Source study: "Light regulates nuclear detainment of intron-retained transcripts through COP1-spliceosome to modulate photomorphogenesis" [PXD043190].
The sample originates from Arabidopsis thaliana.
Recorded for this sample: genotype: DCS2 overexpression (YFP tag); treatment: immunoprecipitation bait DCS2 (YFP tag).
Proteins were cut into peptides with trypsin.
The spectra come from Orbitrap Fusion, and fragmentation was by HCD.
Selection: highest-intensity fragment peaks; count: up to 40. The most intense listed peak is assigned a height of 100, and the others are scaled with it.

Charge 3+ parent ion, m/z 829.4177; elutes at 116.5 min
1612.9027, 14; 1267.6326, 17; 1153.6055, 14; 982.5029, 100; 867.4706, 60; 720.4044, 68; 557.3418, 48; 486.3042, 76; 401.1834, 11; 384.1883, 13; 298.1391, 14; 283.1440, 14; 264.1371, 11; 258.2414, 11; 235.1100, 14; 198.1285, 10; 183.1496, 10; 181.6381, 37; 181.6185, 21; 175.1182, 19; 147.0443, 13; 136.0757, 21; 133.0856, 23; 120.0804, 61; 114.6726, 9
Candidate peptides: {"AQTTIEIDSLFDGIDFYAPITR": "good"}
PTMs: none; Chemical formula: C113H172N26O37; Theoretical neutral mass: 2485.2377 Da; Precursor mass error: -2.6 ppm; Share of listed intensity explained: 72%; Bonds covered: 7 of 21; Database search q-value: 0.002; Protein: Heat shock 70 kDa protein 3 (HSP70-3, O65719); Location: 284-305; Organism: Arabidopsis thaliana; Neutral mass: 2485.231 Da; Cleavage: one end was not made by the enzyme
Interpreted peaks: 120.08 = imm. F; 136.08 = imm. Y; 175.12 = y1; 235.11 = YA internal; 283.14 = b3-H2O; 384.19 = b4-H2O; 486.30 = y4; 557.34 = y5; 720.40 = y6; 867.47 = y7; 982.50 = y8; 1267.63 = y11